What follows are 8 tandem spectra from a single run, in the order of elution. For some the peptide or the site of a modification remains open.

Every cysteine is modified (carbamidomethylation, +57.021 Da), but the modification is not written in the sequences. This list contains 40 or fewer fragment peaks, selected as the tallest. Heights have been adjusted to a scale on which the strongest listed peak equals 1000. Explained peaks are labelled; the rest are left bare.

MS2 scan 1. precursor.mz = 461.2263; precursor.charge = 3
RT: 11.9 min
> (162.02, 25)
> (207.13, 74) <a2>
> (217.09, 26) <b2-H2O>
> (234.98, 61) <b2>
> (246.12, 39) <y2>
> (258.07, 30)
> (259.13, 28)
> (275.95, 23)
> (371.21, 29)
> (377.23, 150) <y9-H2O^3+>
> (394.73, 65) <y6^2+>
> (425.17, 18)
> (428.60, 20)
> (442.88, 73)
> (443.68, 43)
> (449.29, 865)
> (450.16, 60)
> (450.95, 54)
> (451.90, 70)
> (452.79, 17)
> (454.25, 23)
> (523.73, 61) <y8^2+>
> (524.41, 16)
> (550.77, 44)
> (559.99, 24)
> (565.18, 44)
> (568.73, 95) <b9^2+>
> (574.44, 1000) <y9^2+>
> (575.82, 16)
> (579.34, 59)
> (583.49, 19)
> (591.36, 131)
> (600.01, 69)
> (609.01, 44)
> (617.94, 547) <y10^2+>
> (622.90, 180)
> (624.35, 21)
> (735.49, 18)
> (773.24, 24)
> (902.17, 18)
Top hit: FSTEEQREEVK
Assignment confidence: 85%
Also possible: none of these (confidence 15%)

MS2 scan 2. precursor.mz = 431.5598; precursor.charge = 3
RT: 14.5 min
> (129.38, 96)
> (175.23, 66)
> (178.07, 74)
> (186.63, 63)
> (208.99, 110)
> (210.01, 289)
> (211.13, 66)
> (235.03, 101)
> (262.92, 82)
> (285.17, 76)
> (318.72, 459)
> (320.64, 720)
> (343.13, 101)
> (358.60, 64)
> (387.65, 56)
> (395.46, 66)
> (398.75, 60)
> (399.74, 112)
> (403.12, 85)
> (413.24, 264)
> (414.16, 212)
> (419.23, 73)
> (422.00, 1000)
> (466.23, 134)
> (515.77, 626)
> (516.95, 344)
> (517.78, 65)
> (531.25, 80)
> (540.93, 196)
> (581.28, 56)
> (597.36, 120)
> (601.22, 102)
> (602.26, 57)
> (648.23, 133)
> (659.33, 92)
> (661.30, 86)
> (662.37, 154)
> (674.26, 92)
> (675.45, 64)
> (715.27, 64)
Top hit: not identified

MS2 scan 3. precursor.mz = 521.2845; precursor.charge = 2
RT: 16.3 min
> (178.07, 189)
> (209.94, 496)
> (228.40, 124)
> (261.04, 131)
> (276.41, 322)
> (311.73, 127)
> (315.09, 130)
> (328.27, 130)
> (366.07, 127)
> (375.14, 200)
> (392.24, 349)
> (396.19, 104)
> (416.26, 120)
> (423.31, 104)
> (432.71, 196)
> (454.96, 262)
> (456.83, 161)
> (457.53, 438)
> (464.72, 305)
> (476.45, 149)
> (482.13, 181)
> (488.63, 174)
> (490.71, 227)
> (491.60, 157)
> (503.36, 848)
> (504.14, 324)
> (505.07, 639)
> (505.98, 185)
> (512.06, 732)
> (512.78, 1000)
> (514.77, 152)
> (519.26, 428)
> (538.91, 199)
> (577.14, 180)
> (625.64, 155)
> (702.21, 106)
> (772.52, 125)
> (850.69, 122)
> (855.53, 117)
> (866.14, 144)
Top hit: none found

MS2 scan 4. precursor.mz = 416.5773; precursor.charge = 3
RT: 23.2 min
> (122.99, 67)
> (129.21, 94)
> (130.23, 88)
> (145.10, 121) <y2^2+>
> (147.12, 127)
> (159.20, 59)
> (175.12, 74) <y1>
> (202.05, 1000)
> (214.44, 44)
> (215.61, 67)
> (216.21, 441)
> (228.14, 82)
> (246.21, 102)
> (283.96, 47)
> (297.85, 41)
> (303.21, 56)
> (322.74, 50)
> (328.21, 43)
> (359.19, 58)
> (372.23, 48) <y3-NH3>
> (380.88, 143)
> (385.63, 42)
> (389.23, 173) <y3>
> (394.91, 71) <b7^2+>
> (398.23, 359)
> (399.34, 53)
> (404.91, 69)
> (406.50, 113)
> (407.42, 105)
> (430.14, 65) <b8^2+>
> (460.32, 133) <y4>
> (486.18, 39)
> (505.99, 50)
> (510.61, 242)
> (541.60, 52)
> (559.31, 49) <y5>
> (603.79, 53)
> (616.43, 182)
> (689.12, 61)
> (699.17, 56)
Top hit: FEKGINVATIR
Assignment confidence: 90%

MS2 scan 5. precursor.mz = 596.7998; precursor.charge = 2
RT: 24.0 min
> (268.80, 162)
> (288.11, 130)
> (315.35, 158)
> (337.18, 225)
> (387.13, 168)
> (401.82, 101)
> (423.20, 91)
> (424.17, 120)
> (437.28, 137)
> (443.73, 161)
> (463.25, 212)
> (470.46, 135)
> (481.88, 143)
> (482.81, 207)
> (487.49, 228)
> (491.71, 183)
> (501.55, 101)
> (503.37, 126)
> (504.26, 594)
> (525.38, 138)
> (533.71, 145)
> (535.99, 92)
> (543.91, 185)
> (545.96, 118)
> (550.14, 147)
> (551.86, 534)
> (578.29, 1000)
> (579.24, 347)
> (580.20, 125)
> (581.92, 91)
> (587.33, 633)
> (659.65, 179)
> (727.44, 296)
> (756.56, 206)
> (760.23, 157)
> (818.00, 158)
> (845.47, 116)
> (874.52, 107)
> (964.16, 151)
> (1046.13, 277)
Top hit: no peptide assigned

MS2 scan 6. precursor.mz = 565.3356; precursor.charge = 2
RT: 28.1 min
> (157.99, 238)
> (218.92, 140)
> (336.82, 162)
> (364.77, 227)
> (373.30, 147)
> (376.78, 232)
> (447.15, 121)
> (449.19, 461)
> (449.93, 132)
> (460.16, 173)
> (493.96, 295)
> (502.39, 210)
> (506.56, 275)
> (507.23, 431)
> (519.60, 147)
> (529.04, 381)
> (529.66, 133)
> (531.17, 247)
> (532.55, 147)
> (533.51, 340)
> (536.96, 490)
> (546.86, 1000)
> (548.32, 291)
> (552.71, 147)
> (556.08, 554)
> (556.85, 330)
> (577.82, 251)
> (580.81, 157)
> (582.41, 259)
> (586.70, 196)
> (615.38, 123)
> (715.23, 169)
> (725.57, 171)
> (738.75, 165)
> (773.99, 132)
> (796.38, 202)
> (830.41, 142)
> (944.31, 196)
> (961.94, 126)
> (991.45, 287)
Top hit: unknown

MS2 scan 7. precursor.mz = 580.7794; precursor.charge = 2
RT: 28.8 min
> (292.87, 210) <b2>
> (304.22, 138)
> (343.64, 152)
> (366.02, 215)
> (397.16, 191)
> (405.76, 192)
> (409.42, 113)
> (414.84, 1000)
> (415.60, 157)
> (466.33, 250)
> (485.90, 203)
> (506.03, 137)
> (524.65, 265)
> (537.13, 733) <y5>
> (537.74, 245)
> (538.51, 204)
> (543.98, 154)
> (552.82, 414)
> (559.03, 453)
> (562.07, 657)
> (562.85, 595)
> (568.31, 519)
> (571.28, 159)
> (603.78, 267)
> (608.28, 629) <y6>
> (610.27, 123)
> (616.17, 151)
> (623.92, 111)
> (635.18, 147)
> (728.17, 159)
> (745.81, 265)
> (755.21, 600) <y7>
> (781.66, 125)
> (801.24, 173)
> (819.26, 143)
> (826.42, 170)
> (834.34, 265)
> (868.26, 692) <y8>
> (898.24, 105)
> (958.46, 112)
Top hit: YELFAGTGM[Oxidation]R
Assignment confidence: 45%
Also possible: none of these (confidence 55%)

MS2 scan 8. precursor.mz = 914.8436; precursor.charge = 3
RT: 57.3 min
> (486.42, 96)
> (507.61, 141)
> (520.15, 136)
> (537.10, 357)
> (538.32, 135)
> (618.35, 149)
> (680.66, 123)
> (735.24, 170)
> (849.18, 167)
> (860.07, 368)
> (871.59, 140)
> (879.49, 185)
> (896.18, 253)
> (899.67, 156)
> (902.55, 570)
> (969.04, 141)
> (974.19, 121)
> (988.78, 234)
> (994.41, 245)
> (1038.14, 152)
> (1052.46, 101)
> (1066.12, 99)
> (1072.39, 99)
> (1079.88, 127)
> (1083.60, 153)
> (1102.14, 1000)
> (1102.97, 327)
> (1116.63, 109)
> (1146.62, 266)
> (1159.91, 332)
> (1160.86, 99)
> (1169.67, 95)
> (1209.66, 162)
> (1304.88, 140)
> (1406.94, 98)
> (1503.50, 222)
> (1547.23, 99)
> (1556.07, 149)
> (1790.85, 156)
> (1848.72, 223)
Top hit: unassigned

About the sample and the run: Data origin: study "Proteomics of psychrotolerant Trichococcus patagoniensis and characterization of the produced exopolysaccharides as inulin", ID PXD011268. Species: Trichococcus patagoniensis. The sample: strain: DSM 18806T; material: cells; treatment: growth at 0 °C; extract: French press lysate, in-gel tryptic digest; fraction: gel slice a. Digestion was done with trypsin. Acquisition details: instrument LTQ Orbitrap, fragmentation CID. Fragments were measured at unit resolution, so match them within 0.5 m/z.